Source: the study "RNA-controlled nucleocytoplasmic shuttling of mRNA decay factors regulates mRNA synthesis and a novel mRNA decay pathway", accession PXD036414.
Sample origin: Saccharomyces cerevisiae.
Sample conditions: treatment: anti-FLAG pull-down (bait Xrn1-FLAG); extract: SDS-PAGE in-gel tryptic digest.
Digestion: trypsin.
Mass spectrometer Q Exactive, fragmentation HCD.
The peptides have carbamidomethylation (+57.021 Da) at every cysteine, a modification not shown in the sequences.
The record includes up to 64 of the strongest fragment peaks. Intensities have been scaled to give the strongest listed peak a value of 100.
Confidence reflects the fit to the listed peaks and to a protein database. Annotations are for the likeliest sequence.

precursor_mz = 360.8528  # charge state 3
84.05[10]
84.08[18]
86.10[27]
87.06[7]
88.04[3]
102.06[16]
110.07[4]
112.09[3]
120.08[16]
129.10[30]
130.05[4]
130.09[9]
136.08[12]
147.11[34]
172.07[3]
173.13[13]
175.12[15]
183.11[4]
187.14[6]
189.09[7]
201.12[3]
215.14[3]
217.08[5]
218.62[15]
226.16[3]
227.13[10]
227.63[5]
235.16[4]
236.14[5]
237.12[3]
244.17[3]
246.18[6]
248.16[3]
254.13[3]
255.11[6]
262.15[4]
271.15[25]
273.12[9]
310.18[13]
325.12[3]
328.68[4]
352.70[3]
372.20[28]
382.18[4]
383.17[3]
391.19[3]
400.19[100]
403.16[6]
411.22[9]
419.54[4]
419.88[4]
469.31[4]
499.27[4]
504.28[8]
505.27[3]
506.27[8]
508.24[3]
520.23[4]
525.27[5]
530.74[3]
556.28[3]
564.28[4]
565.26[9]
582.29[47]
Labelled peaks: 147.11: y1 +K, 310.18: y2 +Y, 411.22: y3 +T, 525.27: y4 +N, 582.29: y5 +G, 271.15: b2 +RN, 400.19: b3 +E, 499.27: b4 +V, 556.28: b5 +G, 129.10: y1-H2O, 130.09: y1-NH3, 508.24: y4-NH3, 564.28: y5-H2O, 565.26: y5-NH3, 254.13: b2-NH3, 382.18: b3-H2O, 383.17: b3-NH3, 372.20: a3, 172.07: internal GN, 255.11: internal GNT-H2O, 273.12: internal GNT, 84.05: imm. E-H2O, 84.08: imm. K-NH3, 87.06: imm. N, 102.06: imm. E, 112.09: imm. R-NH3, 136.08: imm. Y
Top candidate: RNEVGNTYK (prob. 99%)
PTMs: none
Mass error: +0.6 ppm
Cleavages seen: 7 of 8
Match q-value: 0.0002
Organism: Saccharomyces cerevisiae
Measured neutral mass: 1079.537 Da
Stretches of unproven order: R1-N2